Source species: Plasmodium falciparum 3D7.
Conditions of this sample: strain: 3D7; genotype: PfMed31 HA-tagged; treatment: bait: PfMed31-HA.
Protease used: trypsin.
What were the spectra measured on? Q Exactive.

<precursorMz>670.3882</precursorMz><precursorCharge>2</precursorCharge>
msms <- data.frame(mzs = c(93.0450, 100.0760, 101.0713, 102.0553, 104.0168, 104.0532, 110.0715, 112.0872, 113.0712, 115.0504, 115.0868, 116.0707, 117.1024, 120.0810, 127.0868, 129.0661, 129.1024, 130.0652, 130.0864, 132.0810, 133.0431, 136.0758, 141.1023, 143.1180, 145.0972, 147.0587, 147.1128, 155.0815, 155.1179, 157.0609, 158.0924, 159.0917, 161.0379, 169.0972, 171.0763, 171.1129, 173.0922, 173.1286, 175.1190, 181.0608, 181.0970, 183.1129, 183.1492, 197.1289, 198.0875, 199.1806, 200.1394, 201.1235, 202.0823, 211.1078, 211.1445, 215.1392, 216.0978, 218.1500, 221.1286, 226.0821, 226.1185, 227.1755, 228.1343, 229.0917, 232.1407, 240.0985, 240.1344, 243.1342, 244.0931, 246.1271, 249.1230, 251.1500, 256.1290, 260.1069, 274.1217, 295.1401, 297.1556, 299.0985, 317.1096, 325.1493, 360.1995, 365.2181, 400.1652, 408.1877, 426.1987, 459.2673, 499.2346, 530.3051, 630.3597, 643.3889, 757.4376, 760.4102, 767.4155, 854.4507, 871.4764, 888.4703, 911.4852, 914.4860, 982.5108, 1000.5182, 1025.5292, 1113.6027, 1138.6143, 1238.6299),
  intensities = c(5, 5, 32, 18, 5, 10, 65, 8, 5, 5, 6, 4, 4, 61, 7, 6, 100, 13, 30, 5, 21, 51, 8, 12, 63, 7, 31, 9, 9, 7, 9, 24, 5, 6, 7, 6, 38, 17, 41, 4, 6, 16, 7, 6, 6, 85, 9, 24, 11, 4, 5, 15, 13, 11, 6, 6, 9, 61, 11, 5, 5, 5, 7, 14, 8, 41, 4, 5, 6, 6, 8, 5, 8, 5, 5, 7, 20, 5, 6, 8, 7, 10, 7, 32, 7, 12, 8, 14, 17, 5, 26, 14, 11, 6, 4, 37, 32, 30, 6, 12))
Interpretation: ILIENNIAVGQR [99%]
PTMs: none | Molecular formula: C58H102N18O18 | Theoretical neutral mass: 1338.7619 Da | Backbone bonds with an ion: 9 of 11 | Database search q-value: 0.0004 | Source protein: RNA cytidine acetyltransferase (PF3D7_1020700, Q8IJJ5) | Precursor neutral mass: 1338.762 Da
Peak labels:
199.1806  a2
227.1755  b2
175.1190  y1
1000.5182  y9
101.0713  immonium Q
530.3051  y5
1113.6027  y10
871.4764  y8
360.1995  y3
102.0553  immonium E
643.3889  y6
228.1343  int AVG
459.2673  y4
158.0924  y1-17
757.4376  y7
112.0872  immonium R-17
854.4507  y8-17
982.5108  y9-18